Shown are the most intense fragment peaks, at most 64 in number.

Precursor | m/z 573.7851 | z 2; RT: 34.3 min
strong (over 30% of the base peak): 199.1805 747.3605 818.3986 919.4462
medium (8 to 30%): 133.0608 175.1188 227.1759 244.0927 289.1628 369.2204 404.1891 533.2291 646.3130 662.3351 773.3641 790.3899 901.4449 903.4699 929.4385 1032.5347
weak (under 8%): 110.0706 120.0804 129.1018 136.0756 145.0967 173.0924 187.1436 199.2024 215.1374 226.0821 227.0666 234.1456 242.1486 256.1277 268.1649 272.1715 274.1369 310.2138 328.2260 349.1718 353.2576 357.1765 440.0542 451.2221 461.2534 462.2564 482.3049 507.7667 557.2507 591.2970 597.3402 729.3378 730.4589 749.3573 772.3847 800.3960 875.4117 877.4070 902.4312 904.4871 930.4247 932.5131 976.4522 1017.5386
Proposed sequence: DQIQAELDSK
Chance of being right: 0.99
Competing matches: nothing close
Molecular formula: C47H79N13O20
Precursor error: -0.7 ppm
Cleavages seen: 7 of 9
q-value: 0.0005
Protein: Sorting nexin 7 (Snx7, F7EXP7)
Protein's organism: Rattus norvegicus
Stretches of unproven order: D1-Q2, S9-K10
Annotation: {"y1-H2O+": 129.1018, "b2-H2O+": 226.0821, "b2-NH3+": 227.0666, "y2+": 234.1456, "b2+": 244.0927, "y3+": 349.1718, "b3+": 357.1765, "y4+": 462.2564, "y5+": 591.2970, "y6+": 662.3351, "y7-H2O+": 772.3847, "y7-NH3+": 773.3641, "y7+": 790.3899, "y8+": 903.4699}

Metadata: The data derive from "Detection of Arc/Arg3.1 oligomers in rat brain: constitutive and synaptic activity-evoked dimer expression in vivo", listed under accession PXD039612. Source organism: Rattus norvegicus. The study asks whether Arc/Arg3.1 forms oligomers in mammalian brain, using in situ crosslinking, Arc immunoprecipitation and SDS-PAGE. Gel bands matching Arc monomer, dimer or oligomer sizes were excised and analysed by LC-MS/MS to confirm Arc in them. Dentate gyrus tissue after LTP induction in rats was compared with contralateral control tissue by immunoblotting. The sample was digested using trypsin. Acquisition details: instrument Orbitrap Exploris 480, fragmentation HCD.